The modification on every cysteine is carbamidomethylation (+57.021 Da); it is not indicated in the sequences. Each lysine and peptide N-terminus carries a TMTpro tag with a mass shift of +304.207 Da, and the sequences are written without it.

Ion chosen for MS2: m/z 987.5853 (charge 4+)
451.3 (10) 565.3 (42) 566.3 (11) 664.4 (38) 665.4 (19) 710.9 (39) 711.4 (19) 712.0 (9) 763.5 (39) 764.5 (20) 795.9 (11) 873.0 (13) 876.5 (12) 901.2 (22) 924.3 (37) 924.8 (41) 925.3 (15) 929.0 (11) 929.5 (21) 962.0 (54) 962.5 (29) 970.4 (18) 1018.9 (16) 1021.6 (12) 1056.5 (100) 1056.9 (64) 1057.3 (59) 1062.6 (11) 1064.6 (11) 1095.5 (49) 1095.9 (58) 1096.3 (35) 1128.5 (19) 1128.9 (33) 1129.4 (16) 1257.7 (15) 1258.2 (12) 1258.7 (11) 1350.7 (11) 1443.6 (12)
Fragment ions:
ion	m/z
y1 +K	451.3
y2 +N	565.3
y3 +V	664.4
y4 +V	763.5
y5 +L	876.5
y7 +ST	1064.6
b8++	710.9
b11++ +PLL	873.0
b12++ +I	929.5
b14++ +IA	1021.6
b18++	1257.7
b20++ +GE	1350.7
b7-H2O	970.4
y2 isotope	566.3
y3 isotope	665.4
y4 isotope	764.5
Likeliest peptide: VIQANASKPLLIIAEDVEGEALSTLVVNK (probable)
PTMs: only the fixed ones
Elemental formula: C159[13C]21H307N37[15N]6O53
Error: -1.4 ppm
Matched intensity: 31%
Backbone bonds with an ion: 12 of 28
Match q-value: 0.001
Species: Streptomyces formicae
Measured neutral mass: 3946.312 Da

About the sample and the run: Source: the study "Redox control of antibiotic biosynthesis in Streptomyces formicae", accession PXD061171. The sample was sourced from Streptomyces formicae. Experimental condition: material: whole-cell biomass; medium: SFM agar; time: 5 days growth. Enzymatic digestion was performed using trypsin. These are CID spectra acquired on Orbitrap Eclipse. Fragment m/z values are accurate only to about 0.5.